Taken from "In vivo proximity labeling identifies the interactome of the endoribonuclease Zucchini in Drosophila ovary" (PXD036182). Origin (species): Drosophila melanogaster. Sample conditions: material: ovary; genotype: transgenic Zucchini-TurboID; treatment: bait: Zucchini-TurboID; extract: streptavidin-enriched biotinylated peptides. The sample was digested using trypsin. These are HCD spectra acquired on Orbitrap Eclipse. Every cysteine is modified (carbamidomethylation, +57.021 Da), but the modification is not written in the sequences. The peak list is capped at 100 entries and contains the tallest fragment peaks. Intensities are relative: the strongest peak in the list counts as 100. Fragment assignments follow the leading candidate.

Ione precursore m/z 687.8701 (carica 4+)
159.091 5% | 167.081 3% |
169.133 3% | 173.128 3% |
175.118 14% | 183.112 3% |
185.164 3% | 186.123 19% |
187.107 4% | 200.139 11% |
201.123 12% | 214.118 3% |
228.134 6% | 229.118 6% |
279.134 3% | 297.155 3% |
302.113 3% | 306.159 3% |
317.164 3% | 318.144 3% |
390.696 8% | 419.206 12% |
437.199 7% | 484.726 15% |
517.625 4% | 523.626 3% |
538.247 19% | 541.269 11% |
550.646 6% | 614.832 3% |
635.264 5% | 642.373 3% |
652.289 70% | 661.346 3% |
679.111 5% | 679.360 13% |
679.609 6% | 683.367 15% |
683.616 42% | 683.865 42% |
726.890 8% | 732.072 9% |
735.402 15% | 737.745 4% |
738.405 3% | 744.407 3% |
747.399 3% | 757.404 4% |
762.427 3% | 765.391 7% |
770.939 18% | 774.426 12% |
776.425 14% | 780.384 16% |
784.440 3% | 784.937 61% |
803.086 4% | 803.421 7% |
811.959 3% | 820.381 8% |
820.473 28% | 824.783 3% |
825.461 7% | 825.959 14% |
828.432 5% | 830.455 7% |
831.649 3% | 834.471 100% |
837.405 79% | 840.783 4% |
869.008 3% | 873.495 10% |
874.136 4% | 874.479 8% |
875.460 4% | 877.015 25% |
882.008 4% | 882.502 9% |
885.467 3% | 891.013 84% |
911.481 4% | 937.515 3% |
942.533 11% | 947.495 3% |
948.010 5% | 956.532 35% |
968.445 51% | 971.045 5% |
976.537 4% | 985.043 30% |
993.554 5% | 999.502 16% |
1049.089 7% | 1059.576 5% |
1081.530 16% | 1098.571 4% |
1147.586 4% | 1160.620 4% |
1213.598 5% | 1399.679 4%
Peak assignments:
175.118 → y1
306.159 → y2
437.199 → y3
538.247 → y4
652.289 → y5
780.384 → y6
390.696 → y6++
837.405 → y7
419.206 → y7++
968.445 → y8
484.726 → y8++
1081.530 → y9
541.269 → y9++
830.455 → y22+++
874.136 → y23+++
614.832 → b10++
735.402 → b13++
784.937 → b14++
523.626 → b14+++
834.471 → b15++
891.013 → b16++
956.532 → b17++
985.043 → b18++
1049.089 → b19++
737.745 → b20+++
635.264 → y5-NH3
820.381 → y7-NH3
726.890 → b13-NH3++
776.425 → b14-NH3++
825.461 → b15-H2O++
825.959 → b15-NH3++
882.008 → b16-H2O++
882.502 → b16-NH3++
976.537 → b18-NH3++
683.367 → parent-H2O++++
683.616 → parent-NH3++++
173.128 → int. SL-CO
183.112 → int. SL-H2O
186.123 → int. GK
200.139 → int. NI-CO
201.123 → int. SL
228.134 → int. NI
317.164 → int. MGK
683.865 → parent-NH3++++ isotope
Peptide call: QMQNIRTSLRGLAVVLMGKNTMMR (high, 99%)
Elemental formula: C114H206N38O32S4
Monoisotopic mass: 2747.4543 Da
Mass error: -1.1 ppm
Share of listed intensity explained: 73%
Bond coverage: 14 of 23
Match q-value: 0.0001
Protein match: Large ribosomal subunit protein uL10 (RpLP0, P19889)
Location: 39-62
Measured neutral mass: 2747.451 Da
Stretches of unproven order: Q3-R10, G11-A13